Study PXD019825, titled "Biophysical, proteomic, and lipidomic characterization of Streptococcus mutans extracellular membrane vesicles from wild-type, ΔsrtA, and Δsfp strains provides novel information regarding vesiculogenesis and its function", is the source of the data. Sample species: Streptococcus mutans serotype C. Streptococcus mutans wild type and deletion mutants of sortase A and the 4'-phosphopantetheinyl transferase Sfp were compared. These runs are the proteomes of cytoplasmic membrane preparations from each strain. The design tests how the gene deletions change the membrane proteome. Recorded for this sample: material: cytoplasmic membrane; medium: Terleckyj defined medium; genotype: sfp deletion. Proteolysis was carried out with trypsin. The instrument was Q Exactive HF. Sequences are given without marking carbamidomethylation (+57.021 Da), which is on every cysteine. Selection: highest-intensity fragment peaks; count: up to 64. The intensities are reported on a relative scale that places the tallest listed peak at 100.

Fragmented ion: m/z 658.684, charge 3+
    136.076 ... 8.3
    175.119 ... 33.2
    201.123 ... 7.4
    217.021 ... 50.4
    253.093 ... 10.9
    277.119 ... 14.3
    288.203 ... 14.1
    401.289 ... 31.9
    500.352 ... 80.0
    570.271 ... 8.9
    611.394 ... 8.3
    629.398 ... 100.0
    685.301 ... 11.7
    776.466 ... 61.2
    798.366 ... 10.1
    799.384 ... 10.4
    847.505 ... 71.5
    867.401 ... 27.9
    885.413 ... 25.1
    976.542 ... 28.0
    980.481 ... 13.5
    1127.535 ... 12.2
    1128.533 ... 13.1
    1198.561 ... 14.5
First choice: GDFIHDLSLEAFEVLLR
Probability: 0.99
Chemical formula: C91H140N22O27 | Monoisotopic mass: 1973.0258 Da | Intensity explained: 90% | Bonds covered: 12 of 16 | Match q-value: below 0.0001 | Source protein: Diadenylate cyclase (cdaA, A0AAX1K476) | Residues: 244-260 | Organism: Streptococcus mutans
Explained peaks:
    136.076 ... 8.3 "none"
    175.119 ... 33.2 "y1"
    201.123 ... 7.4 "int(LS)"
    217.021 ... 50.4 "none"
    253.093 ... 10.9 "int(HD)"
    277.119 ... 14.3 "int(FE)"
    288.203 ... 14.1 "y2"
    401.289 ... 31.9 "y3"
    500.352 ... 80.0 "y4"
    570.271 ... 8.9 "b5"
    611.394 ... 8.3 "y5-H2O"
    629.398 ... 100.0 "y5"
    685.301 ... 11.7 "b6"
    776.466 ... 61.2 "y6"
    798.366 ... 10.1 "b7"
    799.384 ... 10.4 "none"
    847.505 ... 71.5 "y7"
    867.401 ... 27.9 "b8-H2O"
    885.413 ... 25.1 "b8"
    976.542 ... 28.0 "y8"
    980.481 ... 13.5 "b9-H2O"
    1127.535 ... 12.2 "b10"
    1128.533 ... 13.1 "b10 13C"
    1198.561 ... 14.5 "b11"